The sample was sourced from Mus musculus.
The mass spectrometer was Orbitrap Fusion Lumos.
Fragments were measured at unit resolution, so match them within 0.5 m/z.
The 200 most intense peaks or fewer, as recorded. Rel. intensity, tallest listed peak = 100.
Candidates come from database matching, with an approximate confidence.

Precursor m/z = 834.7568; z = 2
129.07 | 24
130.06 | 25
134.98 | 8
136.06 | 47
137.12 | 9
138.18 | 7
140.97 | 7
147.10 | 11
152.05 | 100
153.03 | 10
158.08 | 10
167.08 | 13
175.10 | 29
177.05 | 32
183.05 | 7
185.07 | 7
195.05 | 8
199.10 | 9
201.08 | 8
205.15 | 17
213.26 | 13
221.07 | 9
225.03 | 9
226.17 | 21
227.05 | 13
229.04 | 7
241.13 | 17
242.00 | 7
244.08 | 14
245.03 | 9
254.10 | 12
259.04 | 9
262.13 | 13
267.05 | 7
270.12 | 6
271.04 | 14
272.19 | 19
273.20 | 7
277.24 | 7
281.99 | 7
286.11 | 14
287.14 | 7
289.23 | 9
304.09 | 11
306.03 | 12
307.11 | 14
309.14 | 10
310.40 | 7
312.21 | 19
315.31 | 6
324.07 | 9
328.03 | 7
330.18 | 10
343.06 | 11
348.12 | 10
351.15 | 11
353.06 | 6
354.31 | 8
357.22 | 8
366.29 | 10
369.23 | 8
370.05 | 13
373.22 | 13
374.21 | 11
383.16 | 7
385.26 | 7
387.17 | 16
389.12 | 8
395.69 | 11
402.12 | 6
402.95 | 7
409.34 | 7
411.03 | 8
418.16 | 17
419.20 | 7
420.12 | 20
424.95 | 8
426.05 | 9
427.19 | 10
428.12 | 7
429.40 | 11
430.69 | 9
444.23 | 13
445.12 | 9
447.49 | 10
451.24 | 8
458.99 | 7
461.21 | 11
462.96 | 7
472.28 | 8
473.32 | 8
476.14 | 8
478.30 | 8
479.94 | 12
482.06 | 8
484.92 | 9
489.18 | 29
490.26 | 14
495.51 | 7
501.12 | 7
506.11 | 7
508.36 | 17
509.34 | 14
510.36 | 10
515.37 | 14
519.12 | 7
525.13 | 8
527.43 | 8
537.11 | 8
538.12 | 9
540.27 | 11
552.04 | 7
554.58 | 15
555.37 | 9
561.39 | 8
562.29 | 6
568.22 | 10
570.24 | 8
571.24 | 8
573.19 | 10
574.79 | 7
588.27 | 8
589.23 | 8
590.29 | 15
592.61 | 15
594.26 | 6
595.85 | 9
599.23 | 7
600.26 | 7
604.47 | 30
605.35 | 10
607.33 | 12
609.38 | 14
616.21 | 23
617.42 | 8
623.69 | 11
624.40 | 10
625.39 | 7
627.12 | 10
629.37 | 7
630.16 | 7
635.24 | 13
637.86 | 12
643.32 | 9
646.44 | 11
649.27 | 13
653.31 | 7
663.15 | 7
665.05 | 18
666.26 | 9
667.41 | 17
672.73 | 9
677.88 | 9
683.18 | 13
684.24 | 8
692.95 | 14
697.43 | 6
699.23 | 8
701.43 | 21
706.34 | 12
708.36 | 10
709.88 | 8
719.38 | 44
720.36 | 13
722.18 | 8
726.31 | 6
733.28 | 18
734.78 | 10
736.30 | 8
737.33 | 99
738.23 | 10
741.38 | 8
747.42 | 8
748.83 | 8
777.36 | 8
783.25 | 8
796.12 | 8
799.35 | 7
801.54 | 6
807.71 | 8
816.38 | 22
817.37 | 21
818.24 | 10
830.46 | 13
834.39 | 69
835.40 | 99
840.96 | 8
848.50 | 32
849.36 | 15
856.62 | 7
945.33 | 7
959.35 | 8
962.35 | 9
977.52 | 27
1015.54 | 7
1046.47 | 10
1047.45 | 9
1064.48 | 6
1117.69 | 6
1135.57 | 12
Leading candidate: AGNS(+79.97)DS(+79.97)EEDDANER
Confidence: 0.99
Close rivals: none close
Mods: phosphorylation on S4 and phosphorylation on S6
Molecular formula: C55H87N19O37P2
Monoisotopic mass: 1667.4985 Da
Intensity explained: 13%
Protein: WASH complex subunit 2 (Washc2, Q6PGL7)
Position in protein: 154-167
Precursor neutral mass: 1667.499 Da
Assigned peaks: 129.07: b2 | 175.10: y1 | 226.17: b3-NH3 | 304.09: y2 | 312.21: b4-H3PO4 | 418.16: y3 | 427.19: b5-H3PO4 | 472.28: y4-NH3 | 525.13: b5 | 594.26: b6-H3PO4 | 604.47: y5 | 605.35: y5 M+1 | 719.38: y6 | 720.36: y6 M+1 | 848.50: y7 | 849.36: y7 M+1 | 959.35: y8-H2O | 977.52: y8 | 1046.47: y9-H3PO4